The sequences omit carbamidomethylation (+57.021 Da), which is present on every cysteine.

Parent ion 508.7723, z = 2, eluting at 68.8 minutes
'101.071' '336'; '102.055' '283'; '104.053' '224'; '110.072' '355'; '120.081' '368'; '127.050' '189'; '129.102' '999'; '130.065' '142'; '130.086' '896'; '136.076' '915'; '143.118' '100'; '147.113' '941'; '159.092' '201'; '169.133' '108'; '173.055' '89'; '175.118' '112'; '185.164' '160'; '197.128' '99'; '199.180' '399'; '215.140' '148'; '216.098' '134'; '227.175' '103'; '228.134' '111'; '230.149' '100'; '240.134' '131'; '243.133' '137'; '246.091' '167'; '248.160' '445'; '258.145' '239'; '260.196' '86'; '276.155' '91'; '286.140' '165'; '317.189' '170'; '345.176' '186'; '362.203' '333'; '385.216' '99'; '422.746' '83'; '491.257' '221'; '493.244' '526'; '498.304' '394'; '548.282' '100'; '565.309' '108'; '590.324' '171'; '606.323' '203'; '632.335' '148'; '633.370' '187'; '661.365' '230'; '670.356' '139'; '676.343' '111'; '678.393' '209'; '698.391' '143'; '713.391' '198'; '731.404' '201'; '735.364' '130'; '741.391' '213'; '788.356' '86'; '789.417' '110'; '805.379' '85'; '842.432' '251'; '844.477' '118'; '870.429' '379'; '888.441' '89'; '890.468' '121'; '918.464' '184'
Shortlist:
* GDLVREAEK | 0.99
Modified residues: none | Calculated mass: 1015.5298 Da | Mass error: +0.2 ppm | Share of listed intensity explained: 40% | Cleavages seen: 6 of 8 | Peptide ends: one end was not made by the enzyme
Ion assignments: imm. E (102.055) | y1-H2O (129.102) | y1-NH3 (130.086) | y1 (147.113) | b2 (173.055) | a3 (258.145) | y2 (276.155) | b3 (286.140) | internal VRE (385.216) | y7++ (422.746) | internal LVRE (498.304) | y5 (632.335) | b6 (670.356) | y6-H2O (713.391) | y6 (731.404) | b7 (741.391) | a8 (842.432) | y7 (844.477) | b8 (870.429)

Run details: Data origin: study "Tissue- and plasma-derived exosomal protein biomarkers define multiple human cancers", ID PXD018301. The study covers Homo sapiens and Mus musculus. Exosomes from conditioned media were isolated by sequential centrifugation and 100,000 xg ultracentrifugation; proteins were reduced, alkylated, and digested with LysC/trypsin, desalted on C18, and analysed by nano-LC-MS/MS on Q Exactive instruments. Sample details: strain: Pan02 (pancreatic cancer cell line); material: exosomes from cell culture supernatant; extract: sequential ultracentrifugation, tryptic digest. Proteins were proteolysed with trypsin. Method used for fragmentation: HCD.